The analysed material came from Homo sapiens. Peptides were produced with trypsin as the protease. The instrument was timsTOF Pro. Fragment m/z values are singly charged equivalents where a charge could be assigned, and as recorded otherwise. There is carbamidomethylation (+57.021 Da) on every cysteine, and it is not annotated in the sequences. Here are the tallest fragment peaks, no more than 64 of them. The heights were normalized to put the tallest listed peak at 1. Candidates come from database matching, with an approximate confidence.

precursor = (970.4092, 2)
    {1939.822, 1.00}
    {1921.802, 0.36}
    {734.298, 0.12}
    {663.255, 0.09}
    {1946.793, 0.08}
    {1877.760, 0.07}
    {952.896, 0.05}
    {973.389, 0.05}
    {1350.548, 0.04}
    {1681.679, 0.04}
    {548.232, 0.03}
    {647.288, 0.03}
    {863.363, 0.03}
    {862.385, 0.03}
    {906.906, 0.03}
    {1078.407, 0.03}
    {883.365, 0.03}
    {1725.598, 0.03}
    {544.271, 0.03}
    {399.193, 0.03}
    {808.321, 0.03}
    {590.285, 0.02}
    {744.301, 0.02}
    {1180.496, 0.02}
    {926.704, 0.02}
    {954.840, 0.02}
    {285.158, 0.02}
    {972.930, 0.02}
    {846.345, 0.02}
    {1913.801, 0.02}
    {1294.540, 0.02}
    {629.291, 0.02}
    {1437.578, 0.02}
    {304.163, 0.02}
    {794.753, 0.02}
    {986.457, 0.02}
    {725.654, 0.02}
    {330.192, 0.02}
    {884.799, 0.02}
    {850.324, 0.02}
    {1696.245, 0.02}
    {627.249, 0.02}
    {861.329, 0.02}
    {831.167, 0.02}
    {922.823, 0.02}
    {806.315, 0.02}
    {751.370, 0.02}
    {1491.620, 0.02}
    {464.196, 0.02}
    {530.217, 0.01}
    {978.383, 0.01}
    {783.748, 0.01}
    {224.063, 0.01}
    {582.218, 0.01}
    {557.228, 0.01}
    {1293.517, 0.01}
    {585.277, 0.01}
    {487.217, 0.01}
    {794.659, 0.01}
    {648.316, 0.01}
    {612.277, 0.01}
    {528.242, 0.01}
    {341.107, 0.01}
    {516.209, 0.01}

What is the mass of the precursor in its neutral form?
It is 1938.804 Da, since (m/z − 1.00728) × 2 gives that value.

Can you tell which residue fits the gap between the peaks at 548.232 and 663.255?
They sit 115.023 apart, and that matches aspartate (D) (residue mass 115.027).

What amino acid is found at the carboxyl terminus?
Arginine, R.

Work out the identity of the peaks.
304.163 (y2), 399.193 (b4-NH3), 530.217 (y4-H2O), 548.232 (y4), 590.285 (b6), 629.291 (b7-H2O), 647.288 (b7), 663.255 (y5), 734.298 (y6), 744.301 (b8-NH3), 806.315 (y15++), 862.385 (b9), 1078.407 (y9), 1293.517 (y11), 1350.548 (y12), 1437.578 (y13), 1939.822 (parent)

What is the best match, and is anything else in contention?
QLSSSSGNTDTQADEDER [99%]

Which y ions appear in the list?
y2, y4, y5, y6, y9, y11, y12, y13 and y15.

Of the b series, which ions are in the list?
b6, b7 and b9.

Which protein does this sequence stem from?
CAP-Gly domain-containing linker protein 1 (CLIP1, P30622), residues 1300 to 1317.

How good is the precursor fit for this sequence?
Computed m/z 970.4092, giving 0.0 ppm error.